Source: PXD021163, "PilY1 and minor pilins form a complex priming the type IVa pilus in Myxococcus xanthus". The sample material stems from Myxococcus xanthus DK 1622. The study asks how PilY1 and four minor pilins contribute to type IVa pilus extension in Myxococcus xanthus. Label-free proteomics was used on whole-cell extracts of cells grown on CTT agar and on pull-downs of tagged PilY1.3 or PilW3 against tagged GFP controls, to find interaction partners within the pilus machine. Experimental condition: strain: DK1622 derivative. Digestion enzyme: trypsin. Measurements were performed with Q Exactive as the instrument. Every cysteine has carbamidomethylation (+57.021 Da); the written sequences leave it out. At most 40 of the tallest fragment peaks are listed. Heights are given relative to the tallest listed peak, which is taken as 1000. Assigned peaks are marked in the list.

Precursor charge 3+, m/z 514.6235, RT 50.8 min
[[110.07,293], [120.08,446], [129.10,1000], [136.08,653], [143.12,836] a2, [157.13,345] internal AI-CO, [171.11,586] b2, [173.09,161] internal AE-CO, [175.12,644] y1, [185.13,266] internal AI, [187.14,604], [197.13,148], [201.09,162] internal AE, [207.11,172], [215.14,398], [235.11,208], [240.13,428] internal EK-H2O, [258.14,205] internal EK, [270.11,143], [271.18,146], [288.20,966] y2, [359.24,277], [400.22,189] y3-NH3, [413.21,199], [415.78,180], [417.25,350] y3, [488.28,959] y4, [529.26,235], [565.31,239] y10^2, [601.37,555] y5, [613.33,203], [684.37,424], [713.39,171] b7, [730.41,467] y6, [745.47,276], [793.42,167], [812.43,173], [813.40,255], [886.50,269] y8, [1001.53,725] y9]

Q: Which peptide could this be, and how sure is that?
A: VAIEKN[Deamidated]GVEIAELR - high